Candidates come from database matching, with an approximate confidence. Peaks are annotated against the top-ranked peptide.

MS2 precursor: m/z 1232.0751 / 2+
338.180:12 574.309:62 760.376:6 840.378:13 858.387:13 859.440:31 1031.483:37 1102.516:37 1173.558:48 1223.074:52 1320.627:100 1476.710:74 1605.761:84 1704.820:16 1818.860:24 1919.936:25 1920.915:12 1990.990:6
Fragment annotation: 338.180 y2+ +YR, 574.309 y4+ +HV, 760.376 y6+ +AD, 859.440 y7+ +V, 1031.483 y9+ +GD, 1102.516 y10+ +A, 1173.558 y11+ +A, 1320.627 y12+ +F, 1476.710 y14+ +GV, 1605.761 y15+ +E, 1704.820 y16+ +V, 1818.860 y17+ +N, 1919.936 y18+ +T, 1990.990 y19+ +A, 858.387 b9+, 840.378 b9-H2O+, 1223.074 parent-H2O++
Assignment: EGNATATNVEGVFAAGDVADHVYR (firm, 99%)
Modified residues: none | Calculated monoisotopic mass: 2462.1462 Da | Precursor error: -4.3 ppm | Intensity explained: 98% | Protein: Thioredoxin reductase (trxB, Q88PR2) | Position in protein: 269-292 | Protein's organism: Pseudomonas putida

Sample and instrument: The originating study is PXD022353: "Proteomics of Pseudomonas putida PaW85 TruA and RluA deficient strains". Sample: Pseudomonas putida KT2440. The sample: strain: PaW85 (KT2440 isogenic); material: whole cells; genotype: wild type; medium: M9 glucose + casamino acids; time: mid-log phase. Digestion enzyme: trypsin. Tandem mass spectra were obtained on LTQ Orbitrap XL.